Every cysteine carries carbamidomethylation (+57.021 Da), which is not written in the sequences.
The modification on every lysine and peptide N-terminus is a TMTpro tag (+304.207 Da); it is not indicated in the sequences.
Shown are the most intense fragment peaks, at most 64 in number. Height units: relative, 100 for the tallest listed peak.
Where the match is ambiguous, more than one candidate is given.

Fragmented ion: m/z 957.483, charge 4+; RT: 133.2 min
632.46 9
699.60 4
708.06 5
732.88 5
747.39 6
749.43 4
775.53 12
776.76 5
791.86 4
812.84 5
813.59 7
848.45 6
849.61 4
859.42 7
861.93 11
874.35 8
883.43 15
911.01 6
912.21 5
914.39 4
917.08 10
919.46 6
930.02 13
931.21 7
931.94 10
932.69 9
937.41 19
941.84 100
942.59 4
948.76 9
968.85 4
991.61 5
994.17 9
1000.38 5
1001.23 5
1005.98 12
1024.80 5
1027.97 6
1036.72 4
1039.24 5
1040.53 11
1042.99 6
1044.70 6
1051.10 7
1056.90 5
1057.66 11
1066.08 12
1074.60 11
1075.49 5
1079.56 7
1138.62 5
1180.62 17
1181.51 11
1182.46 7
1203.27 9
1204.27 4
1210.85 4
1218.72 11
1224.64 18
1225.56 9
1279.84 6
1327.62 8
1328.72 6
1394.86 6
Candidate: M[Oxidation]FVDLNPDSDKIIYSHFTCATDTENIR (0.99)
Modified residues: oxidation on M1
Chemical formula: C155[13C]14H262N38[15N]4O54S2
Explained intensity: 30%
Bonds covered: 10 of 26
Fragment annotation:
632.46	y5
747.39	y6
813.59	b4
848.45	y7
883.43	b17+++
917.08	b18+++
919.46	y8
930.02	y21+++
994.17	b20+++
1040.53	b6
1066.08	b22+++
1079.56	y9
1138.62	b14++
1180.62	y10
1181.51	y10 isotope
1224.64	a8
1327.62	y11
1328.72	y11 isotope

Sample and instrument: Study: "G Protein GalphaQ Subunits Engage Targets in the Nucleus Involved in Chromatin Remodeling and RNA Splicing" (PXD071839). The biological material was derived from Homo sapiens. Sample conditions: strain: HEK293A; material: cells; extract: streptavidin pulldown of biotinylated proteins; multiplexed conditions: Galphaq(Q209L)-TurboID, Galphaq(wild type)-TurboID, TurboID-CaaX control. Cleavage enzyme: trypsin. Instrument: Orbitrap Fusion; fragmentation: CID. Expect fragment mass errors of up to 0.5 m/z.